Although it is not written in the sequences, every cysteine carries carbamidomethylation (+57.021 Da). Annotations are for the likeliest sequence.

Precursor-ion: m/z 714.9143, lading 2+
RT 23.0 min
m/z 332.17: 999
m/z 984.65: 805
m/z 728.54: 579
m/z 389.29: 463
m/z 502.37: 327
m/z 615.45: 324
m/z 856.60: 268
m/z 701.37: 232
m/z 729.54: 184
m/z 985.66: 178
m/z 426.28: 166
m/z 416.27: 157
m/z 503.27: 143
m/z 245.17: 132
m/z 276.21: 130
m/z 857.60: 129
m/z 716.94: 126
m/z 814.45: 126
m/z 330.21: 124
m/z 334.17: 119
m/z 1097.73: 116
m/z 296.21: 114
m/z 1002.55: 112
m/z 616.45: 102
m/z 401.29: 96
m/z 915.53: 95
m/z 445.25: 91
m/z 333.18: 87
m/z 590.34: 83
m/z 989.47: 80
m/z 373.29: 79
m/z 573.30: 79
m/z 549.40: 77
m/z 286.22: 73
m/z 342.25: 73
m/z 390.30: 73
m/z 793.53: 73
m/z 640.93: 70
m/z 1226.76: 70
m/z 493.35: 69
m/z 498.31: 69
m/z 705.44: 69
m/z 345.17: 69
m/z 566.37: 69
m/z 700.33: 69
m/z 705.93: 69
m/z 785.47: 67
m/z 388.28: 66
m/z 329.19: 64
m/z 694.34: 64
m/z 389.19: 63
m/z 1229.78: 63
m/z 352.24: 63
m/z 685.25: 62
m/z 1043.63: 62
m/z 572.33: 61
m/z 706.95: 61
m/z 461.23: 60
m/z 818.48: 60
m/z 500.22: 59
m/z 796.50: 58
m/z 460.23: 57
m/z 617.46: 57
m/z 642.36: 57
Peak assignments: 332.17 b3; 984.65 y9; 728.54 y6; 389.29 y3; 502.37 y4; 615.45 y5; 856.60 y7; 701.37 b7; 729.54 y6 iso1; 985.66 y9 iso1; 503.27 y4 iso1; 276.21 y2; 857.60 y7 iso1; 814.45 b8; 1097.73 y10; 616.45 y5 iso1; 445.25 b4; 573.30 b6; 549.40 y10^2; 390.30 y3 iso1; 705.93 precursor-H2O^2; 796.50 b8-H2O
Peptide matches:
  MAELGAQLIILTR (prob. 99%)
Monoisotopic mass: 1427.8170 Da | Matched intensity: 62% | Bonds covered: 8 of 12 | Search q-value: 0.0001 | Protein: Uncharacterized oxidoreductase YNL181W (PBR1, P53878) | Position in protein: 74-86 | Organism: Saccharomyces cerevisiae | Order taken from the database: M1-E3, G5-A6, T12-R13

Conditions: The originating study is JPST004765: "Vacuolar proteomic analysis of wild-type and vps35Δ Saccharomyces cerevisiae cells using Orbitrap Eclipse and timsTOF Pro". Taxonomy: Saccharomyces cerevisiae. The sample: strain: BY4741; material: isolated vacuoles; genotype: vps35 deletion; time: stationary phase. Enzyme used for proteolysis: trypsin. Low-resolution MS/MS; allow 0.5 m/z on fragment masses.